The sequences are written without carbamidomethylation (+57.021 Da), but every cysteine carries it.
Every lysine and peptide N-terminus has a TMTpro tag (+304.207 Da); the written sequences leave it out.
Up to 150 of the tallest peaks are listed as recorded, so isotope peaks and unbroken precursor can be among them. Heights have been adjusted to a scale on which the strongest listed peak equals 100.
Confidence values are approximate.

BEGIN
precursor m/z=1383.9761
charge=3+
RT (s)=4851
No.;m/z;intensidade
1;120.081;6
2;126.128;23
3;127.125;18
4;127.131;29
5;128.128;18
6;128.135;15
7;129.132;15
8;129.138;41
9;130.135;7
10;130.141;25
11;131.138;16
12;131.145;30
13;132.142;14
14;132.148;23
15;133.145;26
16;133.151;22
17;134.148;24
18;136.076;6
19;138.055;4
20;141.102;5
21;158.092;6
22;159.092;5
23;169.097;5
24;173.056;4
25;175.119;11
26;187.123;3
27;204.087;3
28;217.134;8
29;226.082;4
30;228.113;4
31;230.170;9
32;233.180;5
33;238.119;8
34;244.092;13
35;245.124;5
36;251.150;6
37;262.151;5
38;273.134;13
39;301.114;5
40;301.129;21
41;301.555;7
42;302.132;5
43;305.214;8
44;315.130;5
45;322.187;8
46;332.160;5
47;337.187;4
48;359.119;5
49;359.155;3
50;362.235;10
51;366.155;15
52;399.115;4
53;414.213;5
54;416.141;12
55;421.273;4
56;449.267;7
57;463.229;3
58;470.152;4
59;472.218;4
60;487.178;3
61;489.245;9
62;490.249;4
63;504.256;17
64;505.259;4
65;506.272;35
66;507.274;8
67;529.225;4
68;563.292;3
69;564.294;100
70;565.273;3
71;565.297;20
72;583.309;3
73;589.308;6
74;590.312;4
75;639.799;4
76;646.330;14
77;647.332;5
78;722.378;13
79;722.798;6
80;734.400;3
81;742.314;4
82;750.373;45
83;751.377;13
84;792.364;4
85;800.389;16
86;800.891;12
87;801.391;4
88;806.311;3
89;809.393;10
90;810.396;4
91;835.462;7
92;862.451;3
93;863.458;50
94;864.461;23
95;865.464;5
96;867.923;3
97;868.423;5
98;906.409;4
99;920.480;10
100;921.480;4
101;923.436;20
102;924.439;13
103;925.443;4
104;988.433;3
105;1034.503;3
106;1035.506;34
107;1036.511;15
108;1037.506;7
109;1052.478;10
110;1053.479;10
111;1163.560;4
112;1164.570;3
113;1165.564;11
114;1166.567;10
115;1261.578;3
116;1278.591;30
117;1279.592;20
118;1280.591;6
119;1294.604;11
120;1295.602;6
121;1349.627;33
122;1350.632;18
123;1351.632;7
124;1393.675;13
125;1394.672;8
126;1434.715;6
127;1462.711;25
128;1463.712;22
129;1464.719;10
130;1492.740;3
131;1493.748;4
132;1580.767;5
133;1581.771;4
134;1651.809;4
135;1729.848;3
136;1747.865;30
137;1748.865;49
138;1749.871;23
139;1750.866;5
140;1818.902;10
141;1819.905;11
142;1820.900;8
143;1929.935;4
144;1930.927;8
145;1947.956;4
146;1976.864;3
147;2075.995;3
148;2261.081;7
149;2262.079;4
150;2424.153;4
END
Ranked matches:
1. GSDWLGDQDAIHYM(ox)TEQAPASVVELENYGM(ox)PFSR (confidence 90%)
Elemental formula: C175[13C]7H270N44[15N]2O61S2
Calculated monoisotopic mass: 4148.9057 Da
Precursor mass error: +0.2 ppm
Share of listed intensity explained: 87%
Bonds covered: 15 of 33
Protein: Succinate dehydrogenase [ubiquinone] flavoprotein subunit, mitochondrial (Sdha, Q920L2)
Position in protein: 121-154
Taxon: Rattus norvegicus
Order not fixed by the main ion series: Y13-M30, P31-F32
Peaks accounted for:
| m/z | ion |
|---|---|
| 175.119 | y1 |
| 262.151 | y2 |
| 506.272 | y4 |
| 362.235 | b1 |
| 449.267 | b2 |
| 564.294 | b3 |
| 750.373 | b4 |
| 863.458 | b5 |
| 920.480 | b6 |
| 1035.506 | b7 |
| 1163.560 | b8 |
| 1278.591 | b9 |
| 1349.627 | b10 |
| 1462.711 | b11 |
| 800.389 | b12^2+ |
| 158.092 | y1-NH3 |
| 245.124 | y2-NH3 |
| 489.245 | y4-NH3 |
| 589.308 | y5-CH4SO |
| 646.330 | y6-CH4SO |
| 809.393 | y7-CH4SO |
| 923.436 | y8-CH4SO |
| 1052.478 | y9-CH4SO |
| 1165.564 | y10-CH4SO |
| 1294.604 | y11-CH4SO |
| 1393.675 | y12-CH4SO |
| 1492.740 | y13-CH4SO |
| 1747.865 | y16-CH4SO |
| 1818.902 | y17-CH4SO |
| 2075.995 | y19-CH4SO |
| 421.273 | a2 |
| 722.378 | a4 |
| 835.462 | a5 |
| 1434.715 | a11 |
| 141.102 | internal AP-CO |
| 169.097 | internal AP |
| 173.056 | internal GD |
| 244.092 | internal DQ |
| 251.150 | internal IH |
| 273.134 | internal HY-CO |
| 301.114 | internal GDQ |
| 301.129 | internal HY |
| 315.130 | internal QDA |
| 322.187 | internal AIH |
| 332.160 | internal PFS |
| 359.119 | internal DQD |
| 359.155 | internal TEQ |
| 414.213 | internal IHY |
| 416.141 | internal GDQD |
| 472.218 | internal DWLG |
| 583.309 | internal PASVVE |
| 120.081 | F immonium |
| 136.076 | Y immonium |
| 159.092 | W immonium |
| 305.214 | cleaved tag |
| 126.128 | tag reporter |
| 127.125 | tag reporter |
| 127.131 | tag reporter |
| 128.128 | tag reporter |
| 128.135 | tag reporter |
| 129.132 | tag reporter |
| 129.138 | tag reporter |
| 130.135 | tag reporter |
| 130.141 | tag reporter |
| 131.138 | tag reporter |
| 131.145 | tag reporter |
| 132.142 | tag reporter |
| 132.148 | tag reporter |
| 133.145 | tag reporter |
| 133.151 | tag reporter |
| 134.148 | tag reporter |
| 302.132 | internal HY isotope |
| 490.249 | y4-NH3 isotope |
| 507.274 | y4 isotope |
| 565.297 | b3 isotope |
| 590.312 | y5-CH4SO isotope |
| 647.332 | y6-CH4SO isotope |
| 751.377 | b4 isotope |
| 800.891 | b12^2+ isotope |
| 801.391 | b12^2+ 2nd isotope |
| 810.396 | y7-CH4SO isotope |
| 864.461 | b5 isotope |
| 865.464 | b5 2nd isotope |
| 921.480 | b6 isotope |
| 924.439 | y8-CH4SO isotope |
| 925.443 | y8-CH4SO 2nd isotope |
| 1036.511 | b7 isotope |
| 1037.506 | b7 2nd isotope |
| 1053.479 | y9-CH4SO isotope |
| 1164.570 | b8 isotope |
| 1166.567 | y10-CH4SO isotope |
| 1279.592 | b9 isotope |
| 1280.591 | b9 2nd isotope |
| 1295.602 | y11-CH4SO isotope |
| 1350.632 | b10 isotope |
| 1351.632 | b10 2nd isotope |
| 1394.672 | y12-CH4SO isotope |
| 1463.712 | b11 isotope |
| 1464.719 | b11 2nd isotope |
| 1493.748 | y13-CH4SO isotope |
| 1748.865 | y16-CH4SO isotope |
| 1749.871 | y16-CH4SO 2nd isotope |
| 1750.866 | y16-CH4SO 3rd isotope |
| 1819.905 | y17-CH4SO isotope |
| 1820.900 | y17-CH4SO 2nd isotope |

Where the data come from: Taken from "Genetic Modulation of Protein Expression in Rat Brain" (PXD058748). Source organism: Rattus norvegicus. Sample details: material: whole brain. Digested with trypsin. Acquisition: HCD on Orbitrap Fusion.